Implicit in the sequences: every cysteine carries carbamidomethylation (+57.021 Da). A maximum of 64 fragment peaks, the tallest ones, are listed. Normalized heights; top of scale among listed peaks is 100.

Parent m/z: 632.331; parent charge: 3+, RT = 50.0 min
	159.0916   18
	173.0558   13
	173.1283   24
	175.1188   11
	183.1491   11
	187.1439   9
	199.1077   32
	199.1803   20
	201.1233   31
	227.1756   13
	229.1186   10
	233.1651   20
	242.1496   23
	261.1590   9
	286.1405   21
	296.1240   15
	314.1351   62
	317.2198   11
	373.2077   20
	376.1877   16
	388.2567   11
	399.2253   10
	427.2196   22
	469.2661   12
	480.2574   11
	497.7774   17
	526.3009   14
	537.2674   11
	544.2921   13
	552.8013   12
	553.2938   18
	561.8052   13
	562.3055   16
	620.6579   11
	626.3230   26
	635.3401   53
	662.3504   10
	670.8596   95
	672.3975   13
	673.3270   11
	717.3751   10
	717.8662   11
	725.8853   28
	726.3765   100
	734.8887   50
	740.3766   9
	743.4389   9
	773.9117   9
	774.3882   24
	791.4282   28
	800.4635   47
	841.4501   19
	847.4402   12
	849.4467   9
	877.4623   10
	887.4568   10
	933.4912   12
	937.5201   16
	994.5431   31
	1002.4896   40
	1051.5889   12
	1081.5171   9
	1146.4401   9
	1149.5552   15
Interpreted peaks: 173.0558 (int(GD)), 199.1077 (b2), 201.1233 (int(DL-28)), 229.1186 (int(DL)), 242.1496 (int(LQ)), 286.1405 (a3), 296.1240 (b3-18), 314.1351 (b3), 317.2198 (y3), 388.2567 (y4), 399.2253 (a4), 427.2196 (b4), 469.2661 (y10(2+)), 497.7774 (y11(2+)), 537.2674 (b5-18), 553.2938 (y12-17(2+)), 561.8052 (y12(2+)), 562.3055 (y12(2+) M+1), 626.3230 (b6), 635.3401 (y13(2+)), 662.3504 (y14-17(2+)), 670.8596 (y14(2+)), 672.3975 (y7), 726.3765 (y15-17(2+)), 734.8887 (y15(2+)), 743.4389 (y8), 791.4282 (y16(2+)), 800.4635 (y9), 877.4623 (y18(2+)), 937.5201 (y10), 994.5431 (y11)
Putative peptide: [Formyl]-IGDLQAFQGHGAGNLAGLK
Match confidence: more likely than not, 80%
Runners-up: none in contention

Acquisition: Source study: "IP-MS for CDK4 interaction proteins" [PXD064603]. Derived from Homo sapiens. Conditions of this sample: strain: HEK-293T; material: cells; genotype: Flag-CDK4 overexpression; treatment: anti-Flag immunoprecipitation; time: 48 h after transfection; extract: Flag M2-agarose pull-down, SDS-PAGE. Digestion protease: trypsin. Spectra from Orbitrap Fusion Lumos, fragmentation method HCD.